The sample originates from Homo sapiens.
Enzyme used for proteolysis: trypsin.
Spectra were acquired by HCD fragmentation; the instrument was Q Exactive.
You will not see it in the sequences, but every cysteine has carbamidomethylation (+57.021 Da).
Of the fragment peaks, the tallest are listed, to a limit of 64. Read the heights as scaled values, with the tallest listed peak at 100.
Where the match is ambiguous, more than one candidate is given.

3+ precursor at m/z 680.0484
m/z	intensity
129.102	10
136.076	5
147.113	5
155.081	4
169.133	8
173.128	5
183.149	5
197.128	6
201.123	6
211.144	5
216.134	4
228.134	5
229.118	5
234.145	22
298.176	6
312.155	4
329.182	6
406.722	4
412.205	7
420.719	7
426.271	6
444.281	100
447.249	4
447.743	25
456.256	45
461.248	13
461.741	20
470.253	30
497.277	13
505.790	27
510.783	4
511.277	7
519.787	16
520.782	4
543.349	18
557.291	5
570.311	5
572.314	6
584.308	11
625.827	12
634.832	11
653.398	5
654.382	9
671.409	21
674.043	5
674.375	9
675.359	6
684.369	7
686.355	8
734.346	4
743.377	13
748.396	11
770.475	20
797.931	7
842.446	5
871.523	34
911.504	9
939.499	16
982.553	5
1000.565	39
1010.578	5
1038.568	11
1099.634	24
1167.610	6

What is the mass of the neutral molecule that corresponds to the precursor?
It comes to 2037.123 Da, via (m/z − 1.00728) × 3.

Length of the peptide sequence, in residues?
Length: 19 residues.

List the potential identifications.
#1 ASRKENGPVVETVQVPLSK - almost certain, 99%

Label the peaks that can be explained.
147.113 → y1
234.145 → y2
444.281 → y4
543.349 → y5
671.409 → y6
770.475 → y7
871.523 → y8
1000.565 → y9
1099.634 → y10
572.314 → b5
686.355 → b6
743.377 → b7
420.719 → b8++
939.499 → b9
470.253 → b9++
1038.568 → b10
519.787 → b10++
1167.610 → b11
584.308 → b11++
634.832 → b12++
684.369 → b13++
748.396 → b14++
797.931 → b15++
129.102 → y1-H2O
216.134 → y2-H2O
426.271 → y4-H2O
653.398 → y6-H2O
654.382 → y6-NH3
982.553 → y9-H2O
412.205 → b8-NH3++
461.248 → b9-H2O++
461.741 → b9-NH3++
510.783 → b10-H2O++
511.277 → b10-NH3++
625.827 → b12-H2O++
675.359 → b13-H2O++
911.504 → a9
1010.578 → a10
674.043 → parent-H2O+++
674.375 → parent-NH3+++
155.081 → internal-GP
169.133 → internal-PV-CO
173.128 → internal-TV-CO
183.149 → internal-PL-CO
197.128 → internal-PV
201.123 → internal-TV
211.144 → internal-PL
228.134 → internal-VQ
229.118 → internal-VE
298.176 → internal-PLS
329.182 → internal-TVQ

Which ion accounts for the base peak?
m/z 444.281 is y4: the last 4 residues (PLSK), charge 1+.

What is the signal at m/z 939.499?
The peak at m/z 939.499 is assigned to b9, which represents the first 9 residues (ASRKENGPV), charge 1+.